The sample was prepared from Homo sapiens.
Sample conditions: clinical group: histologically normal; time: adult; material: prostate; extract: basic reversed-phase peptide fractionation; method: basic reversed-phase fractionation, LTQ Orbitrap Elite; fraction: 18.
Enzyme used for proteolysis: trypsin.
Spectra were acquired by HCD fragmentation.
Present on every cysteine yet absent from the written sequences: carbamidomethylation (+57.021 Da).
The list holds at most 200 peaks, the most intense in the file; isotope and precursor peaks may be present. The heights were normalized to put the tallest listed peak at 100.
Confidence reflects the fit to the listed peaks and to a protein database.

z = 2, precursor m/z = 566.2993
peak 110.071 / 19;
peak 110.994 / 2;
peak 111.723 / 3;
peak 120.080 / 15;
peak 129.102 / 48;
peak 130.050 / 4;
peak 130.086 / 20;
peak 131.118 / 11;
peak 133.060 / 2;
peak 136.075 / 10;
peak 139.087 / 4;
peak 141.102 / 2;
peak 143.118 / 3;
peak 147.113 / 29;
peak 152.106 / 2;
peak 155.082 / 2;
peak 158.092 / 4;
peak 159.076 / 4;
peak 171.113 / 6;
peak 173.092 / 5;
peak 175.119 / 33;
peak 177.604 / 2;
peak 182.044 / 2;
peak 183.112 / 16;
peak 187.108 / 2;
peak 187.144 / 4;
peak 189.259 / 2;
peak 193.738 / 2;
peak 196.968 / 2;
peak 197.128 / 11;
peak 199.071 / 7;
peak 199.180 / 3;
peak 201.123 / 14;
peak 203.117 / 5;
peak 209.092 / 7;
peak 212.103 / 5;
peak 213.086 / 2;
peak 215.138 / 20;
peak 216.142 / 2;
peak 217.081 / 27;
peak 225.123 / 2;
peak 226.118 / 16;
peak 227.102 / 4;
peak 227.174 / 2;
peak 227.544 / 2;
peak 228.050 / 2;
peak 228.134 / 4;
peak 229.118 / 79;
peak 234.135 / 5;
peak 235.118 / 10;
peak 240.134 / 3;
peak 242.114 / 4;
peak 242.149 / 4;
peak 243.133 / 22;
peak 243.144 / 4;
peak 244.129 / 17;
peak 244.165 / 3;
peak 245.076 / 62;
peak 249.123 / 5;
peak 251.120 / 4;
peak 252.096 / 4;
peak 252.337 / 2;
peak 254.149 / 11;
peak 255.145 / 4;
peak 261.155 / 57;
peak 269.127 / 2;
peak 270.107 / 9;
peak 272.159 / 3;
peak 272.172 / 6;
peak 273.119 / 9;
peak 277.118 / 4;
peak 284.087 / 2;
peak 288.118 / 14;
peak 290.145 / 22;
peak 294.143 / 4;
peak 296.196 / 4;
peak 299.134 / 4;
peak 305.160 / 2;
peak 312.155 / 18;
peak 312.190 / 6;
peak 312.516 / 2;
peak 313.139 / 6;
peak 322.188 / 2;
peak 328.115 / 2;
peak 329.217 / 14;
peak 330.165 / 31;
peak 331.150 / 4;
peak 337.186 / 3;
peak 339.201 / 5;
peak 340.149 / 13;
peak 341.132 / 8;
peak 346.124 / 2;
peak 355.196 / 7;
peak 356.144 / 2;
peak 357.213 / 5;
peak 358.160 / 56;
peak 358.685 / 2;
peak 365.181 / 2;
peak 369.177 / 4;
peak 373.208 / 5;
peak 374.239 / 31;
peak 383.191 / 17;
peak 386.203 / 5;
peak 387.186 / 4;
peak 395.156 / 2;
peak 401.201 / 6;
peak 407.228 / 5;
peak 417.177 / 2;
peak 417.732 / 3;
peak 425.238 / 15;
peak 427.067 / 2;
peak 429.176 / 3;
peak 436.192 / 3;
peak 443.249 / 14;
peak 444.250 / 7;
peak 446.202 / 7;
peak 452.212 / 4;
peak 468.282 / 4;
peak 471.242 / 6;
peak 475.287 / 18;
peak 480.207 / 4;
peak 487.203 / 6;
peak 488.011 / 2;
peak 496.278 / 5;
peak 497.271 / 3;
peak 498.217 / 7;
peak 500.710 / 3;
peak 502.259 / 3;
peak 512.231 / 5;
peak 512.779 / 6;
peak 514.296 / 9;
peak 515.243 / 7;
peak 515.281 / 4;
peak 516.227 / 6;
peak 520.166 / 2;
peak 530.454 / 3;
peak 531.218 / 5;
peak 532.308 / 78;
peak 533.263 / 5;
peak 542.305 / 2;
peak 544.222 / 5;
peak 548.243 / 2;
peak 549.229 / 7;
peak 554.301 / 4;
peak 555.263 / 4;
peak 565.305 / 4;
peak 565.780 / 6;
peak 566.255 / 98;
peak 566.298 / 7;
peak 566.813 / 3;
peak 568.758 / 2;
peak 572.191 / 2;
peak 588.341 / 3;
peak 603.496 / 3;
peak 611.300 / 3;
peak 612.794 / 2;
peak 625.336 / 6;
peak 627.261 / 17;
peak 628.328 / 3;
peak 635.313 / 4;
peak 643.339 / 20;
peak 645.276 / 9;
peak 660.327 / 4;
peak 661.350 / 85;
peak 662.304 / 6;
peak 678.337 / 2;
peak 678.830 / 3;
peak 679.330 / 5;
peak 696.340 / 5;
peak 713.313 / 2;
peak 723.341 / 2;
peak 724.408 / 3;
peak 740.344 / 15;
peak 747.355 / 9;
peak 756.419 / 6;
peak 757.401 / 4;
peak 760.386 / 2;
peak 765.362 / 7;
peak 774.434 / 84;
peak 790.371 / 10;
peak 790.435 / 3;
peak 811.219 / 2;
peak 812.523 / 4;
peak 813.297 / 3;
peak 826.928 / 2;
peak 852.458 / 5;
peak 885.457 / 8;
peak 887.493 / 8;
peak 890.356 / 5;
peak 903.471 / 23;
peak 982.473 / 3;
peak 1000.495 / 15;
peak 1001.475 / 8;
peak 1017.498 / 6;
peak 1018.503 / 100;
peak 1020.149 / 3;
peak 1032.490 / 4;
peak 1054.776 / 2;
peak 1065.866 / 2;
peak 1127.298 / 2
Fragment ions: 129.10 y1-H2O, 130.09 y1-NH3, 147.11 y1, 159.08 GT internal, 187.14 TL-CO internal, 197.13 TL-H2O internal, 201.12 a2, 215.14 TL internal, 216.14 TL internal isotope, 217.08 N(deam)E-CO internal, 225.12 EI-H2O internal, 228.13 LN internal, 229.12 b2, 243.13 EI internal, 243.14 y2-H2O, 244.13 y2-NH3, 245.08 N(deam)E internal, 254.15 GTL-H2O internal, 261.16 y2, 270.11 EGT-H2O internal, 272.16 GTL internal, 288.12 EGT internal, 330.17 a3, 340.15 b3-H2O, 341.13 b3-NH3, 357.21 y3-NH3, 358.16 b3, 374.24 y3, 386.20 GTLN internal, 401.20 IEGT internal, 443.25 a4, 444.25 a4 isotope, 471.24 b4, 475.29 y4, 487.20 N(deam)EIE internal, 514.30 y5-H2O, 515.28 y5-NH3, 532.31 y5, 566.30 p 2+, 643.34 y6-H2O, 661.35 y6, 740.34 b7-H2O, 756.42 y7-H2O, 757.40 y7-NH3, 774.43 y7, 885.46 y8-H2O, 903.47 y8, 1000.50 y9-H2O, 1001.48 y9-NH3, 1018.50 y9
Candidates, best first:
1) LN(deam)EIEGTLNK	99%
Modifications: deamidation on N2 | Formula: C48H82N12O19 | Precursor mass error: +1.9 ppm | Matched intensity: 57% | Cleavages seen: 9 of 9 | Source protein: Laminin subunit gamma-1 (LAMC1, P11047) | Location: 1535-1544 | Measured neutral mass: 1130.584 Da | Order not shown by the fragments: none